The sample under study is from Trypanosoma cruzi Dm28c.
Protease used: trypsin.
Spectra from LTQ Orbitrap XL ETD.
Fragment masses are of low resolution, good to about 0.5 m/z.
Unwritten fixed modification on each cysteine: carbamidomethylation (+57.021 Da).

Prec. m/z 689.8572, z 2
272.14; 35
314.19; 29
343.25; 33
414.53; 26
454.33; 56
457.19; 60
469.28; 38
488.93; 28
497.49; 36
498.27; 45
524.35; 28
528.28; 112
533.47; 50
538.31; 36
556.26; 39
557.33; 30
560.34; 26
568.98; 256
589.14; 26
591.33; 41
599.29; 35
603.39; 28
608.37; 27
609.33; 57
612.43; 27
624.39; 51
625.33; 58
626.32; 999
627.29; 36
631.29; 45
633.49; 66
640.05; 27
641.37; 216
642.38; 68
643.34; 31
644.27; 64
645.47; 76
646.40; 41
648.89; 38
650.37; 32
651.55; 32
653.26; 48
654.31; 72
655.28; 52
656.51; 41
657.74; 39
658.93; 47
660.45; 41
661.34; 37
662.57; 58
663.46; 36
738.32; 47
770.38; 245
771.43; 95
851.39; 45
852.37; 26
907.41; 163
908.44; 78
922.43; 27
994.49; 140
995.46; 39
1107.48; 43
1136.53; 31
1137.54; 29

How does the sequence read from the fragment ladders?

Precursor m/z 689.8572 at 2+ works out to 1377.700 Da neutral mass.

y ladder (C-terminus first), start = water + proton (19.018):
y2 272.14: +253.12 = tentatively P + R, order unknown
y3 343.25: +71.11 = A
y4 457.19: +113.94 = N
y5 528.28: +71.09 = A
y6 641.37: +113.09 = L/I
y7 770.38: +129.01 = E
y8 907.41: +137.03 = H
y9 994.49: +87.08 = S
y11 1136.53: +142.04 = a mass that would fit A + A
From the last y ion to the whole peptide (MH+): 242.18 = tentatively E + L/I, or K/Q + N, order unknown

b ladder from the N-terminus, baseline proton = 1.007:
b 314.19: +313.18 = residues left unassigned
b 609.33: +295.14 = residues left unassigned
b 738.32: +128.99 = E
b 851.39: +113.07 = L/I
b 922.43: +71.04 = A
b 1107.48: +185.05 = tentatively A + N, or G + K/Q, order unknown
Between the last b ion and the whole peptide (MH+ - H2O): 253.22 = tentatively P + R, order unknown

Joining the ladders at b 314.19 and y 1136.53: 71.01 = A
Joining the ladders at b 314.19 and y 994.49: 71.03 = A

These singly charged ions give only part of the sequence: <242.18>AASHELANA<253.12>. L = Leu or Ile.

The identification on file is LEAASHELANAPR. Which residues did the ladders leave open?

LE accounts for the 242.18 gap (calc. 242.127).
PR accounts for the 253.12 gap (calc. 253.154).
Peptide mass: 1377.700 Da (calculated).

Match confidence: very high
Fragment ions:
272.14  y2
314.19  b3
343.25  y3
457.19  y4
528.28  y5
568.98  y11^2
591.33  b6-H2O
609.33  b6
641.37  y6
642.38  y6+i
738.32  b7
770.38  y7
771.43  y7+i
851.39  b8
852.37  b8+i
907.41  y8
908.44  y8+i
922.43  b9
994.49  y9
995.46  y9+i
1107.48  b11
1136.53  y11